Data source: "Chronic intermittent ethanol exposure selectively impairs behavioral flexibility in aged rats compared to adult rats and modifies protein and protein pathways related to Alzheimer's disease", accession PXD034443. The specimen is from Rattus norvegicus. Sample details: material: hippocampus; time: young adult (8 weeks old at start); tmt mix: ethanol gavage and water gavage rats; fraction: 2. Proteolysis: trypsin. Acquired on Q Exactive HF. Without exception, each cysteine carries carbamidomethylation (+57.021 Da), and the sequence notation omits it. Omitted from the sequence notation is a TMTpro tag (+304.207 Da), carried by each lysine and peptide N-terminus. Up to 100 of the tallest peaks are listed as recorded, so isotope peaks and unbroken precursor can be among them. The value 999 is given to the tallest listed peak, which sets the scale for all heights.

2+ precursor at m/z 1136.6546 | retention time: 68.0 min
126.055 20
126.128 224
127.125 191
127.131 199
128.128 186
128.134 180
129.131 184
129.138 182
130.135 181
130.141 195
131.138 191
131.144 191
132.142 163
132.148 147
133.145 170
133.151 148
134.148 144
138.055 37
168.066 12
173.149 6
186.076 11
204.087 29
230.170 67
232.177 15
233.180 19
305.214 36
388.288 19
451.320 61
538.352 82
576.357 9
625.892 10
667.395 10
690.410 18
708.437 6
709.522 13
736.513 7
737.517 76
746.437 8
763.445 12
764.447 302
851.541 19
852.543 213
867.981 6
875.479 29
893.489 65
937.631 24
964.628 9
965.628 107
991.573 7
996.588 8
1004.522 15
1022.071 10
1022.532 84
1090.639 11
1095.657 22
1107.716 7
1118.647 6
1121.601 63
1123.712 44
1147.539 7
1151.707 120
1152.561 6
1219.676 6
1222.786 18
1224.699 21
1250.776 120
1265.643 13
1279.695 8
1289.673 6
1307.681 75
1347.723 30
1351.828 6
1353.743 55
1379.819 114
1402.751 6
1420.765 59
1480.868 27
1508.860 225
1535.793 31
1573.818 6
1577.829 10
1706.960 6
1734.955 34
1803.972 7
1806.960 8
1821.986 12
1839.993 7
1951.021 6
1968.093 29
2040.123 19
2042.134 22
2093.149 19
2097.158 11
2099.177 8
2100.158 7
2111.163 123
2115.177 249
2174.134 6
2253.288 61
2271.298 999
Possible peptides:
1) KDIWVEEPESK, probability 0.99
Modified residues: only the fixed ones | Elemental formula: C85[13C]21H169N17[15N]6O30 | Calculated monoisotopic mass: 2271.2932 Da | Error: +0.6 ppm | Share of listed intensity explained: 70% | Cleavages seen: 10 of 10 | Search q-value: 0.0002
Marked peaks:
  126.128 tag reporter
  127.125 tag reporter
  127.131 tag reporter
  128.128 tag reporter
  128.134 tag reporter
  129.131 tag reporter
  129.138 tag reporter
  130.135 tag reporter
  130.141 tag reporter
  131.138 tag reporter
  131.144 tag reporter
  132.142 tag reporter
  132.148 tag reporter
  133.145 tag reporter
  133.151 tag reporter
  134.148 tag reporter
  305.214 intact tag
  451.320 y1
  538.352 y2
  625.892 b5^2
  667.395 y3
  690.410 b6^2
  709.522 a1
  737.517 b1
  746.437 y4-H2O
  764.447 y4
  852.543 b2
  867.981 b9^2
  875.479 y5-H2O
  893.489 y5
  937.631 a3
  965.628 b3
  1004.522 y6-H2O
  1022.532 y6
  1121.601 y7
  1123.712 a4
  1151.707 b4
  1222.786 a5
  1250.776 b5
  1289.673 y8-H2O
  1307.681 y8
  1351.828 a6
  1379.819 b6
  1402.751 y9-H2O
  1420.765 y9
  1480.868 a7
  1508.860 b7
  1535.793 y10
  1706.960 a9
  1734.955 b9
  1803.972 b10-H2O
  1821.986 b10